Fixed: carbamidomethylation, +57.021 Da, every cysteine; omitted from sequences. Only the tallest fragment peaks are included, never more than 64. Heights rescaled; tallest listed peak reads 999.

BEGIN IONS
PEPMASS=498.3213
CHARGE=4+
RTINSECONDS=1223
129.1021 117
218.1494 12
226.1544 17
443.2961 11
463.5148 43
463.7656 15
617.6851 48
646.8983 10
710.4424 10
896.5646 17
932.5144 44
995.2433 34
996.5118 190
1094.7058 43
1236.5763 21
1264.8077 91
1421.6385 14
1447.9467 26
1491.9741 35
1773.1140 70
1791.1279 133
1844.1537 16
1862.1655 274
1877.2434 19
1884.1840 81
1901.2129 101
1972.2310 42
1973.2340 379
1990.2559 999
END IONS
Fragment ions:
y2+: 218.1494
y4+: 443.2961
y11+: 1094.7058
y14+: 1447.9467
y18+: 1791.1279
y19+: 1862.1655
b9+: 896.5646
b15++: 710.4424
b18+: 1773.1140
b19+: 1901.2129
y19-H2O+: 1844.1537
b19-NH3+: 1884.1840
p+: 1990.2559
Candidates, best first: {"KAGGTKPKKPVGAAKKPKKA": 0.90}
PTMs: none; Theoretical neutral mass: 1989.2575 Da; Precursor mass error: -0.7 ppm; Matched intensity: 62%; Bond coverage: 8 of 19; From protein: Histone H1.2 (H1-2, P16403); Residues: 122-141; Order not fixed by the main ion series: G3-K6, P7-K9, P10-K15, P17-K18

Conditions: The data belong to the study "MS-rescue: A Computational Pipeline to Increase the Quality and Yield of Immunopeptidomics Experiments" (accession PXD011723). Organism of origin: Homo sapiens. These are peptides measured without any protease digest. Measured on Orbitrap Fusion Lumos.